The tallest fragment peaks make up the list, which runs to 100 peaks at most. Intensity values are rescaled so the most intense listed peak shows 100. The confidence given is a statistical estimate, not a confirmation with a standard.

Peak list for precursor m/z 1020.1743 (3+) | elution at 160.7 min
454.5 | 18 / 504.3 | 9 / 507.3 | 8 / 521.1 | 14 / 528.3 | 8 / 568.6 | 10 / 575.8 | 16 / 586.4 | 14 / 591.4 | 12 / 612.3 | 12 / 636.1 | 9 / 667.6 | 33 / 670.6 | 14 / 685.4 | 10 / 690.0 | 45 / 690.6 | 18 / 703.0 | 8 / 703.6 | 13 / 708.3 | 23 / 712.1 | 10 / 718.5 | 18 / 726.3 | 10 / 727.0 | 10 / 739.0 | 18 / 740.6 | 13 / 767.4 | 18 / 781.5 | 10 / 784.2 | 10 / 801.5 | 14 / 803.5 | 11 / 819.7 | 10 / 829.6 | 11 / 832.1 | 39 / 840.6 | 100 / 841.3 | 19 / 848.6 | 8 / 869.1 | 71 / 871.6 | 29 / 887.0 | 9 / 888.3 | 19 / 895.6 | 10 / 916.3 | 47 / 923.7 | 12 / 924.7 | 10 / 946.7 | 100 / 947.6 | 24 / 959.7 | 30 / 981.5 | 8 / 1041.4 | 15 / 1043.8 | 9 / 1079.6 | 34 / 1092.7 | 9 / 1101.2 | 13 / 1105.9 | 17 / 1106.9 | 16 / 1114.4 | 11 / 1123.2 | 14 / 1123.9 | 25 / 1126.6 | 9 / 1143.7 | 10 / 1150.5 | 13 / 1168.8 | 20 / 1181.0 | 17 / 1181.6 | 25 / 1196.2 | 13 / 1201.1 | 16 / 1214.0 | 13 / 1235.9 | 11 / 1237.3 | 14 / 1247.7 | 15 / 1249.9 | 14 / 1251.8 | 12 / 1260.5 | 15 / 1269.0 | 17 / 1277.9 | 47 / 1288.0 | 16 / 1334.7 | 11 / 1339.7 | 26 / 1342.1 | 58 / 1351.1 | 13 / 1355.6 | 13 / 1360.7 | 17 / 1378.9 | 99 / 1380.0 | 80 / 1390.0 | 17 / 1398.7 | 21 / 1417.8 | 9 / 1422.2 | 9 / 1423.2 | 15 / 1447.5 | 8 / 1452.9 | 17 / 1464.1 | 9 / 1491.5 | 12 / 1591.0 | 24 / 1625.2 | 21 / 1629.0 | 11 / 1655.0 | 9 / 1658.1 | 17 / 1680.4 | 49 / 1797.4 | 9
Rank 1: HLEGLSEEAIMELNLPTGIPM[+15.9949]VYELDK as its M+1 isotope [leaning, 80%] / none of these [doubtful, 20%]
Annotated peaks: b15^2 at 840.6, y12 at 1378.9, y12 iso1 at 1380.0, b24^2 at 1342.1, b23^2 at 1277.9, y12^2 at 690.0, b10 at 1079.6, y5 at 667.6, b12 or y24^2 at 1339.7, y9 at 1123.9, b25^2 at 1398.7, b13 at 1452.9, b12^2 at 670.6, b22^2 at 1196.2, y14^2 at 803.5, b13^2 at 727.0, b8 at 895.6, b14^2 at 784.2, y4 at 504.3, b26-H2O^2 at 1447.5

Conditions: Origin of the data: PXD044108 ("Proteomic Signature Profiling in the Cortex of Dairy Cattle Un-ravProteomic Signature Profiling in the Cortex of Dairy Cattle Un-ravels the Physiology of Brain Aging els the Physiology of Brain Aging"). The specimen is from Bos taurus. The protein sample was treated with trypsin for digestion. Setup: LTQ Orbitrap, CID. Fragment tolerance: 0.5 m/z.